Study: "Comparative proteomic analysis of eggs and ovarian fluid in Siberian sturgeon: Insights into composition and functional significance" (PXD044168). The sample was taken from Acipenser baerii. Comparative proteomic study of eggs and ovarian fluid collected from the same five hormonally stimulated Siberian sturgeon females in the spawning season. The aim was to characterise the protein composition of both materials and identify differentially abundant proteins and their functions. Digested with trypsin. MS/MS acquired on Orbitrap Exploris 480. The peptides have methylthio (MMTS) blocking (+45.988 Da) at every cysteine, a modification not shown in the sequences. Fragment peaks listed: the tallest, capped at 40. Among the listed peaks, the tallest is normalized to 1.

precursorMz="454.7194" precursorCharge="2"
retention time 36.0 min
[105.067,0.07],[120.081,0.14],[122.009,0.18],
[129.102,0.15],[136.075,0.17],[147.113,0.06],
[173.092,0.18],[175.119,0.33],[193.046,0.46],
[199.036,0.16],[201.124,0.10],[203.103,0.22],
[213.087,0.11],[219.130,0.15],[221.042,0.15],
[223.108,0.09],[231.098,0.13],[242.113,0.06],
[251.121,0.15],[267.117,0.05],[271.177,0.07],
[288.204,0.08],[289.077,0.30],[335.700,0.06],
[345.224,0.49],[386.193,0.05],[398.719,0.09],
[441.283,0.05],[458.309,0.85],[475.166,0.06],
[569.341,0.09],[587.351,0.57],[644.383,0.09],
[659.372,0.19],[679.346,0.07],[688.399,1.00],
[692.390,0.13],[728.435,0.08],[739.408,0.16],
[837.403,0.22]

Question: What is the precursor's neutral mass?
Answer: 907.424 Da [(m/z − 1.00728) × 2].

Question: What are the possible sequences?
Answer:
1. ACTELGIR (very strong)

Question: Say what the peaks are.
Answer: 175.119: y(1), 193.046: a(2), 203.103: int TE-CO, 213.087: int TE-H2O, 221.042: b(2), 231.098: int TE, 271.177: y(2)-NH3, 288.204: y(2), 335.700: y(6)-H2O 2+, 345.224: y(3), 441.283: y(4)-NH3, 458.309: y(4), 569.341: y(5)-H2O, 587.351: y(5), 688.399: y(6), 837.403: y(7)